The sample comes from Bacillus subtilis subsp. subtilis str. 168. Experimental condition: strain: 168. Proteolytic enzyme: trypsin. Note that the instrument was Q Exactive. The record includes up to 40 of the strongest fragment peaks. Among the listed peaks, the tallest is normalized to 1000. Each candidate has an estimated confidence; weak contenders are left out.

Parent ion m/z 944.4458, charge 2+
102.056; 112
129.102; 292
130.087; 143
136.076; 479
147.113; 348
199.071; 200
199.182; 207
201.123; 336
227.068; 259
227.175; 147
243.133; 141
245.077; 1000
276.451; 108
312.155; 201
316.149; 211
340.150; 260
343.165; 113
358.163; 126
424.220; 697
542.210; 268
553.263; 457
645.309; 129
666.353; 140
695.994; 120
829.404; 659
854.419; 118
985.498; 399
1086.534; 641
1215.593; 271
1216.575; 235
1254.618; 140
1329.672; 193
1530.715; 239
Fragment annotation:
a1 102.056
y1-H2O 129.102
y1-NH3 130.087
Imm-Y 136.076
y1 147.113
internal IS 201.123
b2-H2O 227.068
internal LE 243.133
b2 245.077
internal DIS 316.149
b3-H2O 340.150
b3 358.163
y4 424.220
b5-H2O 542.210
y5 553.263
y6 666.353
y7 829.404
y9 985.498
y10 1086.534
y11 1215.593
y14 1530.715
Peptide matches:
1. EDISDLETGVYIEGGYK (high)
Elemental formula: C83H126N18O32 | Mass error: -0.8 ppm | Bonds covered: 10 of 16 | Source protein: Uncharacterized RNA pseudouridine synthase YtzG (ytzG, O32068) | Location: 144-160 | Organism: Bacillus subtilis | Order not shown by the fragments: E1-D2, S4-L6, G9-V10, G14-Y16